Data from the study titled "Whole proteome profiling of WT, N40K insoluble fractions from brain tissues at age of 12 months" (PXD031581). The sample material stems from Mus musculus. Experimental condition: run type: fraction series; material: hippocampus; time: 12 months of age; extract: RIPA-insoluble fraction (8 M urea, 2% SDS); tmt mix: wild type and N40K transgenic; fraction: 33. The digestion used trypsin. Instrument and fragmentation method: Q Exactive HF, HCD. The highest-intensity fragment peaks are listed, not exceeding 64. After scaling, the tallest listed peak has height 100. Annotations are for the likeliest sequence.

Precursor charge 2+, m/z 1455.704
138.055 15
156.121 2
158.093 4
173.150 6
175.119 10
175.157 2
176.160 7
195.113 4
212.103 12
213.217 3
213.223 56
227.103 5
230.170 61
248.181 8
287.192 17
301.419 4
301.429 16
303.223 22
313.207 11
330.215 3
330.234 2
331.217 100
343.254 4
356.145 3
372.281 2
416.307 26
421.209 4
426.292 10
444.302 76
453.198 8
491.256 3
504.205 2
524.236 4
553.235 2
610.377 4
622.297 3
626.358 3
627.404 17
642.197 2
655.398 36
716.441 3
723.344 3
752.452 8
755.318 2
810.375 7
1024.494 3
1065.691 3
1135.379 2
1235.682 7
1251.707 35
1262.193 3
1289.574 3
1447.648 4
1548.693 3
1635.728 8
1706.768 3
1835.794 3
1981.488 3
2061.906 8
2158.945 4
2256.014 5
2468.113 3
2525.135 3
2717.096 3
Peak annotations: 175.119: y1, 491.256: y5, 622.297: y6, 723.344: y7, 810.375: y8, 1289.574: y12, 1447.648: y14, 1548.693: y15, 1635.728: y16, 1706.768: y17, 1835.794: y18, 2061.906: y20, 2158.945: y21, 2256.014: y22, 331.217: b1, 444.302: b2, 655.398: b4, 752.452: b5, 158.093: y1-NH3, 426.292: b2-H2O, 303.223: a1, 416.307: a2, 627.404: a4, 195.113: int. PP, 212.103: int. PN, 227.103: int. PE, 356.145: int. PEE, 421.209: int. PPPE, 453.198: int. PPEE, 524.236: int. PPEEA, 230.170: cleaved tag
Proposed sequence: [TMT6plex]-TLPNPPPEEASTGTQSTYSTMGTASR
Probability: 99%
Mods: a TMT 6/10/11-plex tag on the N-terminus
Theoretical neutral mass: 2909.3916 Da
Backbone bonds with an ion: 16 of 25
Organism: Mus musculus
Residues whose order the peaks leave open: P3-N4, P7-E8, G13-T14, Q15-Y18, G22-S25